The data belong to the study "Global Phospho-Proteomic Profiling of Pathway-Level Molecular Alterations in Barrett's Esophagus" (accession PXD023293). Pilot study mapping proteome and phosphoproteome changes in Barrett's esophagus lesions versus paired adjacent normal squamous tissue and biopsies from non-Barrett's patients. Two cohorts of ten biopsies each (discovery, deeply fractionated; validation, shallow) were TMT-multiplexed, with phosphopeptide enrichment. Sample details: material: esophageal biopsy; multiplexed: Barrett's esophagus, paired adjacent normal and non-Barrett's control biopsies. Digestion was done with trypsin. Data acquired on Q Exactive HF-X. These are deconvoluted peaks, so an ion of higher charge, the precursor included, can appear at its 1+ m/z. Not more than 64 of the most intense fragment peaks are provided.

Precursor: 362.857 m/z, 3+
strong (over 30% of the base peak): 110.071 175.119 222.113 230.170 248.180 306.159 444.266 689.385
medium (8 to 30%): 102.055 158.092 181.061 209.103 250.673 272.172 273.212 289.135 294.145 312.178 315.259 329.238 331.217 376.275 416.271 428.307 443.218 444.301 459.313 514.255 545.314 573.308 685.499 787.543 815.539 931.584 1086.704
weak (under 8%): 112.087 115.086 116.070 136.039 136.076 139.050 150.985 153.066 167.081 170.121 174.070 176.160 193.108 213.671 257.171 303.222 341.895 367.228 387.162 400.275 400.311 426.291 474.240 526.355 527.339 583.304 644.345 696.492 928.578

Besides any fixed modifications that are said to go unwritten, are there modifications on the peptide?
Yes. Modification(s): a TMT 6/10/11-plex tag on the N-terminus.

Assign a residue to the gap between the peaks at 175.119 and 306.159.
The gap amounts to 131.040; the matching residue is methionine (M) at residue mass 131.040.

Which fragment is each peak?
175.119 y1+
306.159 y2+
443.218 y3+
222.113 y3++
514.255 y4+
444.266 b2+
573.308 b3+
644.345 b4+
158.092 y1-NH3+
289.135 y2-NH3+
416.271 a2+
545.314 a3+
102.055 imm E
110.071 imm H
112.087 imm R-NH3
230.170 cleaved tag

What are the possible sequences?
(+229.16)-DVEAHMR (prob. 95%)

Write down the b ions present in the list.
b2, b3 and b4.

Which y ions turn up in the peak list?
y1, y2, y3 and y4.

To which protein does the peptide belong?
E3 ubiquitin-protein ligase PDZRN3 (PDZRN3, Q9UPQ7), residues 125 to 131.

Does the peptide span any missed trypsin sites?
No missed sites.